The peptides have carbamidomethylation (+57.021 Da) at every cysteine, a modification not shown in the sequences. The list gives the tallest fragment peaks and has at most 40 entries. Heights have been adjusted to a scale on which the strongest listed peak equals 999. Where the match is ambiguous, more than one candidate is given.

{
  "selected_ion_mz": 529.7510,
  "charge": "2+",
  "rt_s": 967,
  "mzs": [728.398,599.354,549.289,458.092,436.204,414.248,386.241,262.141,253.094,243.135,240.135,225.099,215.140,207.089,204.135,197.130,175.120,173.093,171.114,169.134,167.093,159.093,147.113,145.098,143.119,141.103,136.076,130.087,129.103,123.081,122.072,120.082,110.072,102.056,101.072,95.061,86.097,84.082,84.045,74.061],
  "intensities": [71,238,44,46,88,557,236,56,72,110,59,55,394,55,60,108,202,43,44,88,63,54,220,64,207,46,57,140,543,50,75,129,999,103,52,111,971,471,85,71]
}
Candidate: [+27.9949]-HSAWISSDK (tentative, 50%); HS[+27.9949]AWISSDK (doubtful, 15%)
Matched peaks for the first candidate:
  147.11 y1
  262.14 y2
  436.20 y4
  549.29 y5
  253.09 b2
  129.10 y1-H2O
  130.09 y1-NH3
  225.10 a2
  84.08 imm(K-NH3)
  86.10 imm(L/I)
  110.07 imm(H)
  159.09 imm(W)

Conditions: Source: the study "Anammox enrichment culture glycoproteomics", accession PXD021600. The study's record names Candidatus Kuenenia stuttgartensis and Candidatus Brocadia sapporoensis. Experimental condition: material: enrichment culture biomass. Proteins were subjected to digestion with trypsin. Which instrument and fragmentation? Q Exactive and HCD.